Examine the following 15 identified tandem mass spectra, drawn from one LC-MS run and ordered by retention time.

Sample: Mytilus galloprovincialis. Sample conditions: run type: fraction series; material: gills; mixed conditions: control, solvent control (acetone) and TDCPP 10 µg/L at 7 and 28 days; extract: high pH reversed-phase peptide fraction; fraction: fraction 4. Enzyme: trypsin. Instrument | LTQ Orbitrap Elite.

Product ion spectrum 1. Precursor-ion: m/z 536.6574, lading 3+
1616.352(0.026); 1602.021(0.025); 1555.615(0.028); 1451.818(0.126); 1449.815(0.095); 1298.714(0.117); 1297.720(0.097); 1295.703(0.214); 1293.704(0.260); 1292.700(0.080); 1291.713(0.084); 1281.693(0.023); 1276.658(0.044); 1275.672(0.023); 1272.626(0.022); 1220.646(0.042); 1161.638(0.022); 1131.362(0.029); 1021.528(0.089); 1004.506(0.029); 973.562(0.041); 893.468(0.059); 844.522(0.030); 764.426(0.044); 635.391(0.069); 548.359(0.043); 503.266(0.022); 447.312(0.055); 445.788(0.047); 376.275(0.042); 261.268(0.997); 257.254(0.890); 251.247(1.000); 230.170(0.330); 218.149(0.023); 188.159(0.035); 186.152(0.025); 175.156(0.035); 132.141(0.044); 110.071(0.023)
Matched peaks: cleaved tag = 230.170; y_1 = 376.275; y_2 = 447.312; y_3 = 548.359; y_4 = 635.391; y_5 = 764.426; b_3 = 844.522; y_6 = 893.468; b_4 = 973.562; y_7-NH3 = 1004.506; y_7 = 1021.528; b_6 = 1161.638
Possible identities:
1. [+229.1629]-K[+229.1629]QEESTAK[+229.1629]	0.90

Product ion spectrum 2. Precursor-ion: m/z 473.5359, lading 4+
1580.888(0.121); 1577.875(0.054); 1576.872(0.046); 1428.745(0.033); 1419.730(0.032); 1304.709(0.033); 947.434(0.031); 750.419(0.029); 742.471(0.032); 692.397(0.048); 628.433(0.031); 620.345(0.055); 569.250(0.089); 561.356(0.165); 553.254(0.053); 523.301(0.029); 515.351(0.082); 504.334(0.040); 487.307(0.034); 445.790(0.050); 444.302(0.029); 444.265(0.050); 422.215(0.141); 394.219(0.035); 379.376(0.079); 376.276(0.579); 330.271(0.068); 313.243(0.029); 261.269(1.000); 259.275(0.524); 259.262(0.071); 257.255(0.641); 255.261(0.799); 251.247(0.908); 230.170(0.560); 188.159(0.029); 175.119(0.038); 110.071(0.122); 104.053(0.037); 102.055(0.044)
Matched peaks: imm(E) = 102.055; cleaved tag = 230.170; y_1 = 376.276; y_2-NH3 = 515.351; b_5(2+) = 523.301; y_3-NH3 = 628.433; y_4-NH3 = 742.471; y_9 = 1304.709
Possible identities:
1. [+229.1629]-K[+229.1629]EAEESNLRK[+229.1629]	0.90

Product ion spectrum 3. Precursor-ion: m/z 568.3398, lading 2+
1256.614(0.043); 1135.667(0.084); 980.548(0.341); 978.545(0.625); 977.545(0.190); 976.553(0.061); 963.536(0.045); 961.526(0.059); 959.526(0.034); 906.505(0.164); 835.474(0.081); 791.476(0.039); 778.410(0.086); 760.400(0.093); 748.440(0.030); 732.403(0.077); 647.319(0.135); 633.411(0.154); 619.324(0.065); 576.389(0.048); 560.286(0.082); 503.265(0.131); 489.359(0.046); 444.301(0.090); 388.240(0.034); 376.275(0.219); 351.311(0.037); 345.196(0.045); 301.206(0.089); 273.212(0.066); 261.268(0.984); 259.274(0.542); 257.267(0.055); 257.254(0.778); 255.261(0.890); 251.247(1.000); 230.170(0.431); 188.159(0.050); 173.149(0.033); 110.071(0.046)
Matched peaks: cleaved tag = 230.170; a_1 = 273.212; b_1 = 301.206; y_1 = 376.275; b_2 = 388.240; y_2 = 489.359; b_3 = 503.265; b_4 = 560.286; y_3 = 576.389; a_5 = 619.324; y_4 = 633.411; b_5 = 647.319; a_6 = 732.403; y_5 = 748.440; b_6 = 760.400; y_6 = 835.474; precursor = 1135.667
Possible identities:
1. [+229.1629]-ASDGSIK[+229.1629]	0.90

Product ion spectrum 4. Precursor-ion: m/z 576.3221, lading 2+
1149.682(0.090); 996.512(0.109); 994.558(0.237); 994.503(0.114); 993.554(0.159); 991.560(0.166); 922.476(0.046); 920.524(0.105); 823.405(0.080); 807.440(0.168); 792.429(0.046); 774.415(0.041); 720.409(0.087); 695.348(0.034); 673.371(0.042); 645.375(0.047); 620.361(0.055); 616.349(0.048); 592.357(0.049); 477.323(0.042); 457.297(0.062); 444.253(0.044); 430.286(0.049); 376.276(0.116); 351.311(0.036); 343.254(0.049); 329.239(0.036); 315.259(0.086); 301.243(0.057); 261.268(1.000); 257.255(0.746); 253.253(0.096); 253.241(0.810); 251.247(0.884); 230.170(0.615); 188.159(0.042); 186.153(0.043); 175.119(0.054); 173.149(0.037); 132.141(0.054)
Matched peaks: y_1 = 175.119; cleaved tag = 230.170; a_1 = 301.243; b_1 = 329.239; b_2 = 457.297; b_3 = 620.361; y_7 = 695.348; y_8 = 823.405
Possible identities:
1. [+229.1629]-VQYVGGGSR	0.90

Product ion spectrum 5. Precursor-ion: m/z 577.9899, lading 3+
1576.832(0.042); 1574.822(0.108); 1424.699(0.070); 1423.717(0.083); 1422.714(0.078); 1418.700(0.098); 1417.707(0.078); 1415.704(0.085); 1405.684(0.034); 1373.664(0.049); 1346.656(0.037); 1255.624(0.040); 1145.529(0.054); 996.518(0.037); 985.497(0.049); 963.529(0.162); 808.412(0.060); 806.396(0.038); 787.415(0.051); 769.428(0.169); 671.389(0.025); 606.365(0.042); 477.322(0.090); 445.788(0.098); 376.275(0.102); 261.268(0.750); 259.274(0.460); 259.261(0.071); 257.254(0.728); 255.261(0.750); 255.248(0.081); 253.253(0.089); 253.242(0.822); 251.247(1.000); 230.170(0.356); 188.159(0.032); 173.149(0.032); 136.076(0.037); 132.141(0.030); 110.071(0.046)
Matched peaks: imm(Y) = 136.076; cleaved tag = 230.170; y_1 = 376.275; y_2 = 477.322; y_3 = 606.365; y_4 = 769.428; b_4 = 963.529; y_6 = 985.497; y_7 = 1145.529; b_6 = 1255.624
Possible identities:
1. [+229.1629]-K[+229.1629]C[+57.0215]TDYETK[+229.1629]	0.90

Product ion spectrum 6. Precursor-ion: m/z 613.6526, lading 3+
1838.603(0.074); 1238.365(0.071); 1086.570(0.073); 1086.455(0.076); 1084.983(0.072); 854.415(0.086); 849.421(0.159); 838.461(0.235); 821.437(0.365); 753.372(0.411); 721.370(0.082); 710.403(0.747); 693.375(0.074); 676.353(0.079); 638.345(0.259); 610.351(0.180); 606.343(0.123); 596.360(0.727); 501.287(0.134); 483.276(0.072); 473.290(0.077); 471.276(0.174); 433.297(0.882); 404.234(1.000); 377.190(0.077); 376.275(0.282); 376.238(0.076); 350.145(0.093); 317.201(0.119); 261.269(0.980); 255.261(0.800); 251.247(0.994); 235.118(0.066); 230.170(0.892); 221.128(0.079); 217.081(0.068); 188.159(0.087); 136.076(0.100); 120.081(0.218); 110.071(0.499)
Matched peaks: imm(H) = 110.071; imm(F) = 120.081; imm(Y) = 136.076; int. DT = 217.081; cleaved tag = 230.170; int. PH = 235.118; b_1 = 317.201; int. PHD = 350.145; a_2 = 376.238; y_1 = 376.275; b_5(2+) = 377.190; b_2 = 404.234; y_2 = 433.297; a_3 = 473.290; b_3-H2O = 483.276; b_3 = 501.287; y_3 = 596.360; a_4 = 610.351; b_4 = 638.345; y_4-NH3 = 693.375; y_4 = 710.403; b_5 = 753.372; y_5-NH3 = 821.437; y_5 = 838.461; b_6 = 854.415; y_7 = 1086.570
Possible identities:
1. [+229.1629]-SSPHDTFQNYGK[+229.1629]	0.99

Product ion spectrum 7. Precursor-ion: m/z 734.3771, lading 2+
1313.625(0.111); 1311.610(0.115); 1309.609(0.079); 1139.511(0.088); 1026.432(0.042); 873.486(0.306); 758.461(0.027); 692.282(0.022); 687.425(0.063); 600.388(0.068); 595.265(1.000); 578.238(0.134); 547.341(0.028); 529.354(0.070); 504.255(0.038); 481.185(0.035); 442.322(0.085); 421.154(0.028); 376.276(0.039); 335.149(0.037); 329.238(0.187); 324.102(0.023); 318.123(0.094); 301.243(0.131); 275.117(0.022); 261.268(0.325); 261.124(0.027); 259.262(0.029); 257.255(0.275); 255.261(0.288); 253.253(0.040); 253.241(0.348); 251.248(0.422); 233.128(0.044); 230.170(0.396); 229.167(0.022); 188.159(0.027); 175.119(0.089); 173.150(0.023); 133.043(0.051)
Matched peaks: imm(C(cam)) = 133.043; y_1 = 175.119; cleaved tag = 230.170; int. PY-CO = 233.128; int. PY = 261.124; a_1 = 301.243; y_2-NH3 = 318.123; int. YC[+57.0215] = 324.102; b_1 = 329.238; y_2 = 335.149; int. PYC[+57.0215] = 421.154; b_2 = 442.322; y_3-NH3 = 481.185; b_3 = 529.354; y_4-NH3 = 578.238; y_4 = 595.265; b_4 = 600.388; b_5 = 687.425; y_5-H2O = 692.282; b_6 = 758.461; b_7 = 873.486; y_9 = 1026.432; y_10 = 1139.511
Possible identities:
1. [+229.1629]-VLSASADPYC[+57.0215]R	0.99

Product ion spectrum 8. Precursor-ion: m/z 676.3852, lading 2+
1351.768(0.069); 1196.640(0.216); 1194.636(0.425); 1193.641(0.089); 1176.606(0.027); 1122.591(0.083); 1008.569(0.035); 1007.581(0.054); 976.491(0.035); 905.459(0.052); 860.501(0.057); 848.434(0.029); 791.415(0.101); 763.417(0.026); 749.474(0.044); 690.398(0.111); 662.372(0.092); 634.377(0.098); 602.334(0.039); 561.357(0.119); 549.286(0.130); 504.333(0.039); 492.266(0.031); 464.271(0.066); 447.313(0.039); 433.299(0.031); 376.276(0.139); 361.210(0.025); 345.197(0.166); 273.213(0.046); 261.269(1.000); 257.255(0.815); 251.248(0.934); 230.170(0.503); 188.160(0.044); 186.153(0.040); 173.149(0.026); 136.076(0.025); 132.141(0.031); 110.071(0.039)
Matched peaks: cleaved tag = 230.170; b_1 = 345.197; y_1 = 376.276; y_2 = 447.313; a_2 = 464.271; b_2 = 492.266; y_3 = 504.333; b_3 = 549.286; y_4 = 561.357; a_4 = 634.377; b_4 = 662.372; y_5 = 690.398; a_5 = 763.417; b_5 = 791.415; b_6 = 848.434; y_7 = 860.501; b_7 = 905.459; b_8 = 976.491; y_8 = 1007.581; precursor = 1351.768
Possible identities:
1. [+229.1629]-DFGIEGGAK[+229.1629]	0.99

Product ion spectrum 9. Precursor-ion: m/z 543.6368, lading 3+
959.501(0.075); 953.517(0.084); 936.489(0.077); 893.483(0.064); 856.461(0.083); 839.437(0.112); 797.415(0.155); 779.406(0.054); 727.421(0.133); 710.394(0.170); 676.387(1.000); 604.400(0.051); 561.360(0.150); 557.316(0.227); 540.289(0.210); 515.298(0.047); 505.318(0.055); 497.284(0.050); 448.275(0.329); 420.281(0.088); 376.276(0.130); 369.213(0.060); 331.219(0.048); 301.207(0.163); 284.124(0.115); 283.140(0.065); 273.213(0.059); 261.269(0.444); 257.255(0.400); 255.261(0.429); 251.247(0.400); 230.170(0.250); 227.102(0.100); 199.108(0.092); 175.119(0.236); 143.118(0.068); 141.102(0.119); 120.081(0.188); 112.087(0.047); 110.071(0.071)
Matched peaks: imm(R-NH3) = 112.087; imm(F) = 120.081; y_1 = 175.119; int. PE-CO = 199.108; int. PE = 227.102; cleaved tag = 230.170; a_1 = 273.213; int. PEG = 284.124; b_1 = 301.207; y_2 = 331.219; a_2 = 420.281; b_2 = 448.275; y_4-NH3 = 540.289; y_4 = 557.316; b_3 = 561.360; b_4 = 676.387; y_6-NH3 = 710.394; y_6 = 727.421; y_7-NH3 = 839.437; y_7 = 856.461; y_8-NH3 = 936.489; y_8 = 953.517; b_7 = 959.501
Possible identities:
1. [+229.1629]-AFIDPEGLPERR	0.99

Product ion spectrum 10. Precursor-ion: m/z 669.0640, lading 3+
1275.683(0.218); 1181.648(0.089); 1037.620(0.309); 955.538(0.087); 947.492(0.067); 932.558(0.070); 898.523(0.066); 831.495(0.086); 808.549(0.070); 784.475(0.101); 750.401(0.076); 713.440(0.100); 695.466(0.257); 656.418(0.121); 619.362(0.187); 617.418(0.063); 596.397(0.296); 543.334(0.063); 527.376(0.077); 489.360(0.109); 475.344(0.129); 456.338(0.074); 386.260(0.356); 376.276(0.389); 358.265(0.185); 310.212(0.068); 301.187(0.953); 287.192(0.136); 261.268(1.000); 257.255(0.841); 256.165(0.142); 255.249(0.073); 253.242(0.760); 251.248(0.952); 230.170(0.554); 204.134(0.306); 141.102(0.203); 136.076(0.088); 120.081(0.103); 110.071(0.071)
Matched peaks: cleaved tag = 230.170; y_1-H2O = 358.265; y_1 = 376.276; y_2 = 489.360; y_3 = 617.418; b_9-NH3(2+) = 750.401; b_3 = 831.495; y_6 = 932.558; b_7 = 1275.683
Possible identities:
1. [+229.1629]-K[+229.1629]EDEISDLQLK[+229.1629]	0.90

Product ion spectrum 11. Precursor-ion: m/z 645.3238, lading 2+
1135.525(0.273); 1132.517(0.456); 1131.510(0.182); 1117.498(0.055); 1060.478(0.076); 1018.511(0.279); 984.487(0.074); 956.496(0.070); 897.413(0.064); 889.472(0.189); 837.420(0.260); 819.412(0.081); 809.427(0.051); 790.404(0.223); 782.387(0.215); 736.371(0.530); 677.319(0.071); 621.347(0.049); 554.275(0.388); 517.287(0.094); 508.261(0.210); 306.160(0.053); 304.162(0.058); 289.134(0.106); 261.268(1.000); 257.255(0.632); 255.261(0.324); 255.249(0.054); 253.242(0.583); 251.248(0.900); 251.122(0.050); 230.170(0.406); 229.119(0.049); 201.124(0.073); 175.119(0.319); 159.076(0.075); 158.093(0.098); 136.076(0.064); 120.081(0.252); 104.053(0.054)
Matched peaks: imm(M) = 104.053; imm(F) = 120.081; imm(Y) = 136.076; y_1-NH3 = 158.093; y_1 = 175.119; cleaved tag = 230.170; y_2-NH3 = 289.134; y_2 = 306.160; b_2 = 508.261; y_4 = 554.275; b_3 = 621.347; b_4 = 736.371; y_6 = 782.387; a_5 = 809.427; b_5-H2O = 819.412; b_5 = 837.420; y_7 = 897.413; a_6 = 956.496; b_6 = 984.487
Possible identities:
1. [+229.1629]-YDLDTFMR	0.99

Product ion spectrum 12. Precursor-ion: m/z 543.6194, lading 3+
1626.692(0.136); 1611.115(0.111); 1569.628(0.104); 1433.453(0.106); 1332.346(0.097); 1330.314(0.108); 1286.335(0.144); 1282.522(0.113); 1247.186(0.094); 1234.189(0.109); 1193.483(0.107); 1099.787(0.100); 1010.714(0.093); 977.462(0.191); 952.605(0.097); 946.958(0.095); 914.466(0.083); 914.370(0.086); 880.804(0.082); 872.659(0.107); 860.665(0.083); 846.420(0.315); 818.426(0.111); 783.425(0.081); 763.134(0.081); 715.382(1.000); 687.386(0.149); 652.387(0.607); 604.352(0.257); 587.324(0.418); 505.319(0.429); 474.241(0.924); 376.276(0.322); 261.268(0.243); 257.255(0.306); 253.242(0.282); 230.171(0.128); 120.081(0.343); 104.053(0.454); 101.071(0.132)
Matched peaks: imm(Q) = 101.071; imm(M) = 104.053; imm(F) = 120.081; cleaved tag = 230.171; y_1 = 376.276; b_2 = 474.241; y_2 = 505.319; b_3 = 587.324; y_3 = 652.387; a_4 = 687.386; b_4 = 715.382; y_4 = 783.425; a_5 = 818.426; b_5 = 846.420; y_5 = 914.466; b_6 = 977.462
Possible identities:
1. [+229.1629]-EDIQMMFEK[+229.1629]	0.99

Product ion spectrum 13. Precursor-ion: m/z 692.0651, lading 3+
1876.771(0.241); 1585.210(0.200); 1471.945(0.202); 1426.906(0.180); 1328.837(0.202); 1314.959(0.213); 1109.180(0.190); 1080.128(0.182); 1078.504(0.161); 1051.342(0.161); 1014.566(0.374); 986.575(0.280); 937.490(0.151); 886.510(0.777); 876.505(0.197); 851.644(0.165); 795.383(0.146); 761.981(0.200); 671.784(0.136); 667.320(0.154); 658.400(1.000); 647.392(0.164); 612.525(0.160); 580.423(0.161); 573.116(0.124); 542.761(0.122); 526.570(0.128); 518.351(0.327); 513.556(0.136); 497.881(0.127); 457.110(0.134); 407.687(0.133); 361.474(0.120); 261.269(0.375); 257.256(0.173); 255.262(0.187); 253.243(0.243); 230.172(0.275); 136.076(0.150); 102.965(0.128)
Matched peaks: cleaved tag = 230.172; y_3 = 518.351; y_4 = 647.392; b_4 = 658.400; y_6 = 876.505; b_6 = 886.510; a_7 = 986.575; b_7 = 1014.566
Possible identities:
1. [+229.1629]-SLLDIDQIATQEAAK[+229.1629]	0.90

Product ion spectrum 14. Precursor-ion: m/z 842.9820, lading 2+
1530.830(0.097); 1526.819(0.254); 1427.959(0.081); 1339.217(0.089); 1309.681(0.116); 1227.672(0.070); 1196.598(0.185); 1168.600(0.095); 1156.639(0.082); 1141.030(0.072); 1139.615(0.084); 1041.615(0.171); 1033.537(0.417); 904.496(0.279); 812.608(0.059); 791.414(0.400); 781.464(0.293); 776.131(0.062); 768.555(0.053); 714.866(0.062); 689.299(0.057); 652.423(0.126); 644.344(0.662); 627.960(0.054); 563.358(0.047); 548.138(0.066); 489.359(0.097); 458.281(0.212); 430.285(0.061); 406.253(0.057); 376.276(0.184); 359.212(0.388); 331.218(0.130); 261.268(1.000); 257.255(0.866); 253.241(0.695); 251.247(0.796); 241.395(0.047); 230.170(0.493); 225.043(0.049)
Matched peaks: cleaved tag = 230.170; a_1 = 331.218; b_1 = 359.212; y_1 = 376.276; a_2 = 430.285; b_2 = 458.281; y_2 = 489.359; b_4 = 644.344; y_3 = 652.423; y_4 = 781.464; b_5 = 791.414; b_6 = 904.496; b_7 = 1033.537; y_6 = 1041.615; y_7-NH3 = 1139.615; y_7 = 1156.639; a_8 = 1168.600; b_8 = 1196.598; y_8 = 1227.672; b_9 = 1309.681
Possible identities:
1. [+229.1629]-EVADFLEYLK[+229.1629]	0.99

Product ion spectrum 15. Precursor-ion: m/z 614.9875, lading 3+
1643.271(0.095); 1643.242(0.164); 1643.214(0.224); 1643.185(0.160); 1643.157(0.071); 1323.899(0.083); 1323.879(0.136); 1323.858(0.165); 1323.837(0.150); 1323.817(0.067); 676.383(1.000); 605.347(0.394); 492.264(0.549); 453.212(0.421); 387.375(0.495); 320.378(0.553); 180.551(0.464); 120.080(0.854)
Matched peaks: imm(F) = 120.080; b_2 = 492.264; b_3 = 605.347; b_4 = 676.383
Possible identities:
1. [+229.1629]-FDLAPLFTEEEFR	0.90